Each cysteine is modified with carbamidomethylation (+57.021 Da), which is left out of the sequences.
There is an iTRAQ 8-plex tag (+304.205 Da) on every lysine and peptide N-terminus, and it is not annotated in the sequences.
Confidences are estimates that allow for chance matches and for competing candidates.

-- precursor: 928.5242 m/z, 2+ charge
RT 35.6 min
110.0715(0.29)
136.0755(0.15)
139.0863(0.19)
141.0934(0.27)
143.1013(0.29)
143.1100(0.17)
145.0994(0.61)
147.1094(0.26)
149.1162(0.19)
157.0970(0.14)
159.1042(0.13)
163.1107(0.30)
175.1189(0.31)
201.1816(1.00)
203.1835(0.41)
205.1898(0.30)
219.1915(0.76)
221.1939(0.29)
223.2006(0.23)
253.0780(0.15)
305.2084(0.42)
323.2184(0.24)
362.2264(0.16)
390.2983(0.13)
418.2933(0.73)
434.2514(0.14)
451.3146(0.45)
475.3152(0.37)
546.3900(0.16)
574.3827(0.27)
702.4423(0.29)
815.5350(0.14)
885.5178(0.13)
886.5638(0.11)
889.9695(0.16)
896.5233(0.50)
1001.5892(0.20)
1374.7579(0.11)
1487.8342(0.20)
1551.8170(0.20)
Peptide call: LGVQLADEM[Oxidation]QK (prob. 99%)
Chemical formula: C66[13C]14H138N20[15N]2O25S | Monoisotopic mass: 1855.0335 Da | Explained intensity: 33% | Bonds covered: 8 of 10 | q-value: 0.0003 | Observed mass: 1855.034 Da | Order not shown by the fragments: E8-Q10
Labelled peaks:
451.3146	y1
418.2933	b1
475.3152	b2
574.3827	b3
702.4423	b4
815.5350	b5
886.5638	b6
1001.5892	b7
390.2983	a1
546.3900	a3
896.5233	prec-CH4SO(2+)
305.2084	cleaved tag

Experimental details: The biological material was derived from Penaeus vannamei. Recorded for this sample: material: hepatopancreas; treatment: white spot syndrome virus infection; time: 12 h post infection. Digestion of the proteins employed trypsin. Data acquired on Q Exactive HF.